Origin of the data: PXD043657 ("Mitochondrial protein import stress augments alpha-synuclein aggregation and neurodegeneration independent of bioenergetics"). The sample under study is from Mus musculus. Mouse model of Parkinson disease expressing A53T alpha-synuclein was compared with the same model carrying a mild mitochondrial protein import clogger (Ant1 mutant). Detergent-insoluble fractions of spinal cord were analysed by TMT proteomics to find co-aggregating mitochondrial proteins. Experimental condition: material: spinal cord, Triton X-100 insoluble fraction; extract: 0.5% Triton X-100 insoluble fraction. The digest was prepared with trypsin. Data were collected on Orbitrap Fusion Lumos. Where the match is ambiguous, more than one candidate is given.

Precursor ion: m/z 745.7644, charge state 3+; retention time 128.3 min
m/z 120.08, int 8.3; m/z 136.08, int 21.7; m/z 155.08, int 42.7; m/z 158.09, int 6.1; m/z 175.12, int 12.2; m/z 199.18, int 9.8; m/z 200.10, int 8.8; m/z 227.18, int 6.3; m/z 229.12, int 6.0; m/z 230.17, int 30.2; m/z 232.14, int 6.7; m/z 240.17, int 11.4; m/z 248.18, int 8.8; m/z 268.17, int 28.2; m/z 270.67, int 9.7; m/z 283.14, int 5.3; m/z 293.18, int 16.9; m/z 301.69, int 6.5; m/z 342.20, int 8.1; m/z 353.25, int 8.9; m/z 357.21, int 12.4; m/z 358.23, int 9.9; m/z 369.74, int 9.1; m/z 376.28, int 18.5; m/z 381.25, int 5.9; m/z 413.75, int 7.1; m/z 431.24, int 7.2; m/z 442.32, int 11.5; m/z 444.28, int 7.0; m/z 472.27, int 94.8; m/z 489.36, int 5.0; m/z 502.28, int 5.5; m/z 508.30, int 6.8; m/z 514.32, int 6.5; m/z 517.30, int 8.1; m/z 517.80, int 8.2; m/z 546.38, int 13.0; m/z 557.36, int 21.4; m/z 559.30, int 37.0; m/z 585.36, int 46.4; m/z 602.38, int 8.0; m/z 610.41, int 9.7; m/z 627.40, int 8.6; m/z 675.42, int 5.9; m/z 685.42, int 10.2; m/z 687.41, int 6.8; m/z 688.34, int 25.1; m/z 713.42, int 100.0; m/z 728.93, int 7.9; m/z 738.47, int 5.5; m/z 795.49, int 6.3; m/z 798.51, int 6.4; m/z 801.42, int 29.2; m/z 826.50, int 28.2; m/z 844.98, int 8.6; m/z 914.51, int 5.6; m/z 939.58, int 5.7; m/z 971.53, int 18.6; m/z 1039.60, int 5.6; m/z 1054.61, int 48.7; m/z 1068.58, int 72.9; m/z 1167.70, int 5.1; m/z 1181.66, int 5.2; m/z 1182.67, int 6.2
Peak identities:
175.12  y1 +R
232.14  y2 +G
431.24  y4 +AQ
502.28  y5 +A
559.30  y6 +G
688.34  y7 +E
801.42  y8 +I
914.51  y9 +I
971.53  y10 +G
1068.58  y11 +P
1181.66  y12 +L
358.23  b2 +(tmt)-GA
472.27  b3 +N
585.36  b4 +I
713.42  b5 +Q
826.50  b6 +L
939.58  b7 +L
1054.61  b8 +D
1167.70  b9 +L
158.09  y1-NH3
444.28  a3
557.36  a4
685.42  a5
798.51  a6
155.08  int(PG)
199.18  int(LL-CO)
200.10  int(AQ)
227.18  int(LL)
229.12  int(LD)
268.17  int(LPG)
342.20  int(LLD)
381.25  int(LPGI)
230.17  intact tag
1182.67  y12 13C
Candidate: (tmt)-GANIQLLDLPGIIEGAAQGR (very high)
Chemical formula: C95[13C]4H168N27[15N]O30
Calculated monoisotopic mass: 2234.2586 Da
Error: +5.7 ppm
Share of listed intensity explained: 74%
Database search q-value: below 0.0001
Species: Mus musculus
Order not shown by the fragments: G1-A2, A17-Q18